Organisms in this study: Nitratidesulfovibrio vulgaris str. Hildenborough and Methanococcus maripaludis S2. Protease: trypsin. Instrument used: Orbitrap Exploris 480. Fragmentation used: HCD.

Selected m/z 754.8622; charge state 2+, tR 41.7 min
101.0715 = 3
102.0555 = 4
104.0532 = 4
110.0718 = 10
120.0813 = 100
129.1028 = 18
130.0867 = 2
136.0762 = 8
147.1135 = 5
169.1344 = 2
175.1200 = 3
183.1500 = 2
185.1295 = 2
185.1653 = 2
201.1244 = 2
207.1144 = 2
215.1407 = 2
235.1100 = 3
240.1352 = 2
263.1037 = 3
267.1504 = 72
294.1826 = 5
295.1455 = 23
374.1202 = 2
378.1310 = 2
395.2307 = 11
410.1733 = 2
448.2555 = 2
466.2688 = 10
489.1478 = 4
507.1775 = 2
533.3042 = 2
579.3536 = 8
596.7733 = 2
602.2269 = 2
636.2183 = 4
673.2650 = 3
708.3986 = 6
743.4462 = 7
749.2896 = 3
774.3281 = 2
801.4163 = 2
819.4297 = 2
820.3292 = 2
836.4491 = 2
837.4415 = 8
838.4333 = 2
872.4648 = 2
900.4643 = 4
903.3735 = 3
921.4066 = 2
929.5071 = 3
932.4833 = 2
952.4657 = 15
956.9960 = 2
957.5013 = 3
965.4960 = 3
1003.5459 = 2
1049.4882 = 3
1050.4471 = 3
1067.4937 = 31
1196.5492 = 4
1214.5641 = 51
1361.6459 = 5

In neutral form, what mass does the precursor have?
The value is 1507.710 Da, the product of (m/z − 1.00728) and 2.

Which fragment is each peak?
| m/z | ion |
|---|---|
| 120.0813 | F immonium |
| 267.1504 | a(2) |
| 1214.5641 | y(10) |
| 1067.4937 | y(9) |
| 295.1455 | b(2) |
| 129.1028 | y(1)-H2O |
| 952.4657 | y(8) |
| 395.2307 | y(3) |
| 466.2688 | y(4) |
| 837.4415 | y(7) |
| 579.3536 | y(5) |
| 708.3986 | y(6) |
| 147.1135 | y(1) |
| 294.1826 | y(2) |
| 1196.5492 | y(10)-H2O |
| 489.1478 | internal-DDEE |
| 102.0555 | E immonium |
| 263.1037 | internal-FD |
| 1049.4882 | y(9)-H2O |
| 235.1100 | internal-FD-CO |
| 378.1310 | internal-FDD |
| 130.0867 | y(1)-NH3 |
| 819.4297 | y(7)-H2O |
| 374.1202 | internal-DEE |
| 507.1775 | internal-FDDE |
| 410.1733 | internal-FFD |
| 185.1295 | internal-LA |
| 448.2555 | y(4)-H2O |

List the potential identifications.
FFFDDEELATFK, highly likely

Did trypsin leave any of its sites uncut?
No missed sites.